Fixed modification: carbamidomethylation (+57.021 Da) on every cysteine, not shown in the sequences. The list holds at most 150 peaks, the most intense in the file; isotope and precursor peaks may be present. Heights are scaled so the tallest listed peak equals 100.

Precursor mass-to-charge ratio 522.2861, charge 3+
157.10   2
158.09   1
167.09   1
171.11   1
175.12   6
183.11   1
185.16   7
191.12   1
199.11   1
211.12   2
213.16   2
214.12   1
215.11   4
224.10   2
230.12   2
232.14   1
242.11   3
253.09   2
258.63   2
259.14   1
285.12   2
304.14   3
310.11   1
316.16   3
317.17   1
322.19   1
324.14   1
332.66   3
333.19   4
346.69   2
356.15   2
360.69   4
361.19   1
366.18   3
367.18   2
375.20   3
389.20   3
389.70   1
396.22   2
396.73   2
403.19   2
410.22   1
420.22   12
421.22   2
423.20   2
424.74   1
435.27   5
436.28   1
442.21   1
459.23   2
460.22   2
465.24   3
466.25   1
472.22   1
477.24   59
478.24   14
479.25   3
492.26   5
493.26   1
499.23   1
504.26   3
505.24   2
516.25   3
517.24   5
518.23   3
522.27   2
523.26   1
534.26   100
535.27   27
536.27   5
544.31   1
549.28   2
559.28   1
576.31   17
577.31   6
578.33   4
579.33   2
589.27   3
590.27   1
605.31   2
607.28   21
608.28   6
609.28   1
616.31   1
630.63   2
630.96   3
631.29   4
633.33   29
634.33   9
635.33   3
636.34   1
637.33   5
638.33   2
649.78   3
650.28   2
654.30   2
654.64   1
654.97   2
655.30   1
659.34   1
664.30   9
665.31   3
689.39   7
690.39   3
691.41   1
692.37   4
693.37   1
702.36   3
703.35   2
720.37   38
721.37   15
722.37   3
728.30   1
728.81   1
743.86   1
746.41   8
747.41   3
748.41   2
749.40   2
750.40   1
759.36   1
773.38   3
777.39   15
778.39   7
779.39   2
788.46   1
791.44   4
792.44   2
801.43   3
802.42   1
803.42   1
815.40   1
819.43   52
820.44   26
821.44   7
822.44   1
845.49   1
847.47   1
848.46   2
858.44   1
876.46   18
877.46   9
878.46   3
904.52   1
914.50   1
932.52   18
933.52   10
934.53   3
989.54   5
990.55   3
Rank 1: no reliable match

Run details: Recorded for this sample: extract: in-gel trypsin digest. The peptides were measured on Q Exactive. Fragment masses are of low resolution, good to about 0.5 m/z.